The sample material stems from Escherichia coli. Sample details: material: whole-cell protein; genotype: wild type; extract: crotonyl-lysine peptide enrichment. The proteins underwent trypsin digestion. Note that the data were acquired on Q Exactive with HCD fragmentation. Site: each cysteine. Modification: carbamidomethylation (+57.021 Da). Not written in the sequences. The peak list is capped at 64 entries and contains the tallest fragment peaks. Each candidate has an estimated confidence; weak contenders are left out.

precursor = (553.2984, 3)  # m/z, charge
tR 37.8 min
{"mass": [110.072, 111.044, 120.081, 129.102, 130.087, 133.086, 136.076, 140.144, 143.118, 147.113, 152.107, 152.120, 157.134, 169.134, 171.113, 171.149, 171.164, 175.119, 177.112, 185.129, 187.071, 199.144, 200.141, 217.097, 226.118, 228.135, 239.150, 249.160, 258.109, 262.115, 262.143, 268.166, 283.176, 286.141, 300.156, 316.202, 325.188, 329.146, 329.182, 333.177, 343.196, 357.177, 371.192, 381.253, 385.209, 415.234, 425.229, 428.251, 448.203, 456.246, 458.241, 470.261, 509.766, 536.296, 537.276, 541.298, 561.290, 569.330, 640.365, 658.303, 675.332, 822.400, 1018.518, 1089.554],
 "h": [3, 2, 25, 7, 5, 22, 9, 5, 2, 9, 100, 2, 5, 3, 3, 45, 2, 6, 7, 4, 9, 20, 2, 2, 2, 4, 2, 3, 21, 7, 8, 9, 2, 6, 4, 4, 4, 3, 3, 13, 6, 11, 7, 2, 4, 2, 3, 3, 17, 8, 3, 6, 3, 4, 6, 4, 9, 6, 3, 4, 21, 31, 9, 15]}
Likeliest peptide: VVADAIAK(cr)FNIDADK
Assignment confidence: high
PTMs: crotonylation on K8
Chemical formula: C75H120N18O24
Calculated monoisotopic mass: 1656.8723 Da
Error: +0.7 ppm
Explained intensity: 62%
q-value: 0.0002
Protein's organism: Escherichia coli
Observed mass: 1656.873 Da
Annotated peaks: y1 +K at 147.113, y2 +D at 262.143, y3 +A at 333.177, y4 +D at 448.203, y5 +I at 561.290, y6 +N at 675.332, y7 +F at 822.400, y8 +K(cr) at 1018.518, y8++ at 509.766, y9 +A at 1089.554, b2 +VV at 199.144, b4 +AD at 385.209, b5 +A at 456.246, b6 +I at 569.330, b7 +A at 640.365, y1-H2O at 129.102, y1-NH3 at 130.087, y6-NH3 at 658.303, a2 at 171.149, a5 at 428.251, int VA-CO at 143.118, int AI-CO at 157.134, int VA at 171.113, int AI at 185.129, int AD at 187.071, int NI-CO at 200.141, int NI at 228.135, int ADA at 258.109, int AK(cr) at 268.166, int VAD at 286.141, int DAI at 300.156, int VADA at 357.177, int ADAI at 371.192, int IAK(cr) at 381.253, int AK(cr)F at 415.234, int K(cr)FN at 458.241, Imm-F at 120.081